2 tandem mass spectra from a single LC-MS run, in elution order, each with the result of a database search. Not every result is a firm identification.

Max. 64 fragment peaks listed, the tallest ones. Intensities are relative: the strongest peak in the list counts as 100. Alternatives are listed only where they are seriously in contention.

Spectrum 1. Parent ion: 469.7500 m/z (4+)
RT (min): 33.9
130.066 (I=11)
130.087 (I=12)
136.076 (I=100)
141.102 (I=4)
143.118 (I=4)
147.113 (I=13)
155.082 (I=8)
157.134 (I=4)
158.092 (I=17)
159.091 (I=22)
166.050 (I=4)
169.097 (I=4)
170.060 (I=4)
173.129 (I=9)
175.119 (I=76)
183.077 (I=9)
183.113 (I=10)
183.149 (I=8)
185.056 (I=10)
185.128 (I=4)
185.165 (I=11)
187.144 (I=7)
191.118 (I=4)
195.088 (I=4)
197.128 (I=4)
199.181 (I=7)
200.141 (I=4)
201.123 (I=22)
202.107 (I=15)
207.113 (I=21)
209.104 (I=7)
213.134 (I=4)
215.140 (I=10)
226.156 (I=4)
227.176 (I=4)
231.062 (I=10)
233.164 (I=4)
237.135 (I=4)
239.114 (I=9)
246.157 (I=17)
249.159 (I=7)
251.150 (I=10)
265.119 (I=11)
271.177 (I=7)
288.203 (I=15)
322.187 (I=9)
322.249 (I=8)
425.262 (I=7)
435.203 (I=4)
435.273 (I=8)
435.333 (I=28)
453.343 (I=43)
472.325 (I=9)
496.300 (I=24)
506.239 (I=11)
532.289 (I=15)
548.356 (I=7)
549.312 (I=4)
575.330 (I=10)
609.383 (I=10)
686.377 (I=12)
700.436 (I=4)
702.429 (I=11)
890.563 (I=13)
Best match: AQDDAFVHTPALLAHLR isolated at M+1
Match confidence: likely
Lower-ranked matches: AQ[Deamidated]DDAFVHTPALLAHLR, long shot
Deamidation and a 13C precursor both add about 1 Da.
From protein: UDP-GlcNAc:betaGal beta-1,3-N-acetylglucosaminyltransferase 8 (B3GNT8, Q7Z7M8)
Peak identities (top candidate): 175.119 y1; 288.203 y2; 425.262 y3; 213.134 y3^2+; 496.300 y4; 609.383 y5; 890.563 y8; 158.092 y1-17; 271.177 y2-17; 183.077 b2-17; 322.187 int LAH; 435.273 int LLAH

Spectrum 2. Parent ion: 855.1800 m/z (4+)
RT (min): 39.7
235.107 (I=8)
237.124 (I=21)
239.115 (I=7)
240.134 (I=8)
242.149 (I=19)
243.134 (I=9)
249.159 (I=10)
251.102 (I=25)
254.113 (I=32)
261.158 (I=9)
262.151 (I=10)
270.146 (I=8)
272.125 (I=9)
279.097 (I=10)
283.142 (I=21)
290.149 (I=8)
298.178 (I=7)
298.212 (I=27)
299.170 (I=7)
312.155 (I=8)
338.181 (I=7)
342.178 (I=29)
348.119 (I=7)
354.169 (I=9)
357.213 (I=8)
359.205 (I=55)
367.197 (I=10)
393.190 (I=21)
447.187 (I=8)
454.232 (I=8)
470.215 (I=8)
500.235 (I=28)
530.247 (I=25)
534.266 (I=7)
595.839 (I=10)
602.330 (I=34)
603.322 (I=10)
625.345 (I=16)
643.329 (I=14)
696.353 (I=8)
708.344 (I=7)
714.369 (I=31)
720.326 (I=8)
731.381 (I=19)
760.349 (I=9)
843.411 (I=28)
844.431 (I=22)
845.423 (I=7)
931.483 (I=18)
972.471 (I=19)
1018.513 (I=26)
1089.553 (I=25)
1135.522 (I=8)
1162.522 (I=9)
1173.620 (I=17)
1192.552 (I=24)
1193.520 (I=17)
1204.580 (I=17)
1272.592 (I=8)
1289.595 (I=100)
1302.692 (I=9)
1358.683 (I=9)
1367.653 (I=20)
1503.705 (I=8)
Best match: ILAVAHSHSSLGQ[Deamidated]LPSSLDTLPGYEEALHMSR
Match confidence: likely
Lower-ranked matches: ILAVAHSHSSLGQLPSSLDTLPGYEEALHMSR isolated at M+1, long shot
Deamidation and a 13C precursor both add about 1 Da.
From protein: Transmembrane protein 52B (TMEM52B, Q4KMG9)
Peak identities (top candidate): 262.151 y2; 393.190 y3; 530.247 y4; 643.329 y5; 714.369 y6; 843.411 y7; 972.471 y8; 1135.522 y9; 1192.552 y10; 1289.595 y11; 1503.705 y13; 298.212 b3; 1173.620 b12; 1302.692 b13; 696.353 y6-18; 1272.592 y11-17; 242.149 int AVA; 254.113 int PSS-18; 272.125 int PSS; 298.178 int LPS; 447.187 int PGYE; 500.235 int PSSLD

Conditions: The sample was taken from Homo sapiens. The sample: material: urinary exosomes. The protease here was trypsin. Dissociation method: HCD.